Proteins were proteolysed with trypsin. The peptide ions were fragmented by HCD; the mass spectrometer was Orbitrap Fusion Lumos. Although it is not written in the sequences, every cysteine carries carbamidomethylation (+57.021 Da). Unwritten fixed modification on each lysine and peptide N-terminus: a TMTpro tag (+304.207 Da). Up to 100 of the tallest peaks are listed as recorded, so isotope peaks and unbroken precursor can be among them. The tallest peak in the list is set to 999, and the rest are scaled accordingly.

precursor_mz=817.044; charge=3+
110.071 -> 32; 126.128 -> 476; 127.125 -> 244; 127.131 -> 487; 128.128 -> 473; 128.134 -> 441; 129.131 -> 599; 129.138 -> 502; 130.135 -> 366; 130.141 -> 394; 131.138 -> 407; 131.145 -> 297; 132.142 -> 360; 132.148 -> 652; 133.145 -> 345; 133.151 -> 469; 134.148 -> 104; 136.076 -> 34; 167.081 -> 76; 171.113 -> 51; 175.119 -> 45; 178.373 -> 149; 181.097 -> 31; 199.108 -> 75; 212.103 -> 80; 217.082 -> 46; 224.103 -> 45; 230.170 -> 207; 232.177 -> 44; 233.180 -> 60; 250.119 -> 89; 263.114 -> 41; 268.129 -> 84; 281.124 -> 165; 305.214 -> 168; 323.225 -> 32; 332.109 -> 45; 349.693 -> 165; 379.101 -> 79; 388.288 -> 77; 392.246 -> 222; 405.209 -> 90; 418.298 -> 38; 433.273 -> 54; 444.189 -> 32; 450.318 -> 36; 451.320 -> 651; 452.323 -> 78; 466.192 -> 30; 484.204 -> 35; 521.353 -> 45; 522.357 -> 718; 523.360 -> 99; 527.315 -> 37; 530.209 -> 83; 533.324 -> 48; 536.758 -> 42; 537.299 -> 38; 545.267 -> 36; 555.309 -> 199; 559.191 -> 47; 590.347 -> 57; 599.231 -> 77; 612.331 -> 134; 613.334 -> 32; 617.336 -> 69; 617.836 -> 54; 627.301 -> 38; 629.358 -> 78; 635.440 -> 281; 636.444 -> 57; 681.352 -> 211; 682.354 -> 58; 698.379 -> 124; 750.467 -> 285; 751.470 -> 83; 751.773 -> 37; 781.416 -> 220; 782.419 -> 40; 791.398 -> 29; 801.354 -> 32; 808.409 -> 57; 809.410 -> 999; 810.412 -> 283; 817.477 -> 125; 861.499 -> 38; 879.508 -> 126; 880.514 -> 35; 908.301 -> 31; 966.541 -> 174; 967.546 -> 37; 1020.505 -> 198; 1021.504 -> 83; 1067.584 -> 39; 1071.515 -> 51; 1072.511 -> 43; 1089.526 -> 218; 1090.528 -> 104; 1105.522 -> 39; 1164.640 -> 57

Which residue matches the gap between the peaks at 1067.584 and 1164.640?
The observed gap, 97.056, agrees with the residue mass of proline (P), 97.053.

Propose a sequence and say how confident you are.
SYGS(+79.97)QPNS(+79.97)PTSEDLAK
Est. probability: 99%

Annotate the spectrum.
126.128 → reporter ion
127.125 → reporter ion
127.131 → reporter ion
128.128 → reporter ion
128.134 → reporter ion
129.131 → reporter ion
129.138 → reporter ion
130.135 → reporter ion
130.141 → reporter ion
131.138 → reporter ion
131.145 → reporter ion
132.142 → reporter ion
132.148 → reporter ion
133.145 → reporter ion
133.151 → reporter ion
134.148 → reporter ion
136.076 → Y immonium
171.113 → int(PT-CO)
181.097 → int(PT-H2O)
199.108 → int(PT)
212.103 → int(PN)
217.082 → int(SE)
305.214 → whole tag
332.109 → int(SED)
379.101 → int(PNS(+79.97))
392.246 → b1
451.320 → y1
452.323 → y1 iso1
522.357 → y2
523.360 → y2 iso1
527.315 → a2
530.209 → int(PTSED)
537.299 → b2-H2O
555.309 → b2
612.331 → b3
613.334 → b3 iso1
617.336 → y9-H3PO4^2+
617.836 → y9-H3PO4^2+ iso1
635.440 → y3
636.444 → y3 iso1
681.352 → b4-H3PO4
682.354 → b4-H3PO4 iso1
750.467 → y4
751.470 → y4 iso1
809.410 → b5-H3PO4
810.412 → b5-H3PO4 iso1
861.499 → y5-H2O
879.508 → y5
880.514 → y5 iso1
966.541 → y6
967.546 → y6 iso1
1020.505 → b7-H3PO4
1021.504 → b7-H3PO4 iso1
1067.584 → y7
1164.640 → y8

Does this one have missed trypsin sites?
Count: 0.

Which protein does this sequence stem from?
Cingulin-like protein 1 (Cgnl1, Q6AW69), residues 196 to 211.